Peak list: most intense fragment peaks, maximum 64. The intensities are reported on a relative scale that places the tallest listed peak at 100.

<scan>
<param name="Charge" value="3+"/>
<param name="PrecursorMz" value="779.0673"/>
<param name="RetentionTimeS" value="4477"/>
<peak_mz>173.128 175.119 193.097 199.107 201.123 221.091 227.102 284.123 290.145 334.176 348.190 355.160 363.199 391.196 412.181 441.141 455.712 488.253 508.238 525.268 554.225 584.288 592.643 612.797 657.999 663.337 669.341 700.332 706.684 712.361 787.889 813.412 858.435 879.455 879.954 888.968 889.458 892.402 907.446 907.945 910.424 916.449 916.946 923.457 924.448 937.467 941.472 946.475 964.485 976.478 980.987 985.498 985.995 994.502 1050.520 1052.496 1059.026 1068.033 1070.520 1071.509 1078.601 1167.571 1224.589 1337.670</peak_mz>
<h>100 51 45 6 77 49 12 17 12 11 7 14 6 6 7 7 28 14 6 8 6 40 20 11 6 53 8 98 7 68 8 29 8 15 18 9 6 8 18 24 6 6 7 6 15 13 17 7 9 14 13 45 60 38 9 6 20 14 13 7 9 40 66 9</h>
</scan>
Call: TVFPDAIIIRPSDMFGREDR
P(correct): 90%
Molecular formula: C103H163N29O31S; Calculated monoisotopic mass: 2334.1791 Da; Mass error: +0.4 ppm; Bonds covered: 5 of 19; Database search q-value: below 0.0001; From protein: NADH dehydrogenase [ubiquinone] 1 alpha subcomplex subunit 9, mitochondrial (Ndufa9, Q5BK63); Organism: Rattus norvegicus; Stretches of unproven order: T1-V2, P4-D13, M14-E18
Labelled peaks: 173.128 a(2); 201.123 b(2); 712.361 y(18)³⁺; 985.995 y(17)-NH3²⁺; 663.337 y(17)³⁺; 175.119 y(1); 985.498 y(17)-H2O²⁺; 994.502 y(17)²⁺; 455.712 y(7)²⁺; 1059.026 y(18)-H2O²⁺; 879.954 y(15)-NH3²⁺; 284.123 int(PDA); 879.455 y(15)-H2O²⁺; 1068.033 y(18)²⁺; 937.467 y(16)-NH3²⁺; 290.145 y(2); 787.889 y(13)-NH3²⁺; 892.402 y(7)-H2O; 348.190 b(3); 910.424 y(7)
Probable second peptide in the scan: GYLGPEQLPDC[Nethylmaleimide]LK, 2+, precursor 779.38. Ions: 221.091 b(2); 334.176 b(3); 391.196 b(4); 488.253 y(3); 700.332 y(5); 813.412 y(6); 858.435 b(8); 941.472 y(7); 1070.520 y(8); 1167.571 y(9); 1224.589 y(10); 1337.670 y(11)

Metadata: Source species: Rattus norvegicus. Protease: trypsin. Instrument: Q Exactive HF.